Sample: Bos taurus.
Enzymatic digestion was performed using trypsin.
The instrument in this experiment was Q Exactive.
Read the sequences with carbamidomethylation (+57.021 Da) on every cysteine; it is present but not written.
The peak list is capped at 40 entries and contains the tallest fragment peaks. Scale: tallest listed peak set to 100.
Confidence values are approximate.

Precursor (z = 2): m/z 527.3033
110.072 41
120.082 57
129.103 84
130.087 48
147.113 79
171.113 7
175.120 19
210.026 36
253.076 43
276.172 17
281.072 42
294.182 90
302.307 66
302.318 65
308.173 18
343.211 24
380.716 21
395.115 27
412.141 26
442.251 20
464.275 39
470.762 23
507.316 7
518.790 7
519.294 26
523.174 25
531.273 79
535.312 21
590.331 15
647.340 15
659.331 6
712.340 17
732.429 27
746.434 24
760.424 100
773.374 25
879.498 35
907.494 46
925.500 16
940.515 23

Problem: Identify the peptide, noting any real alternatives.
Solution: IGHRAPQFK
ID confidence: 0.99

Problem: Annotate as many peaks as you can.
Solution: 760.424 is b7 | 294.182 is y2 | 129.103 is y1-H2O | 147.113 is y1 | 120.082 is imm F | 130.087 is y1-NH3 | 907.494 is b8 | 110.072 is imm H | 464.275 is b4 | 879.498 is a8 | 732.429 is a7 | 519.294 is y4 | 746.434 is y6 | 470.762 is y8 2+ | 940.515 is y8 | 535.312 is b5 | 380.716 is b7 2+ | 442.251 is y7 2+ | 308.173 is b3 | 276.172 is y2-H2O | 590.331 is y5 | 507.316 is a5 | 518.790 is precursor-NH3 2+ | 171.113 is b2

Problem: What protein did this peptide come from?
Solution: Peroxiredoxin-1 (PRDX1, Q5E947), residues 8 to 16 (not unique: other genes encoding it, 2).

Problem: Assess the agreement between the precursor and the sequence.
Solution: +3.9 ppm, based on a calculated m/z of 527.3013.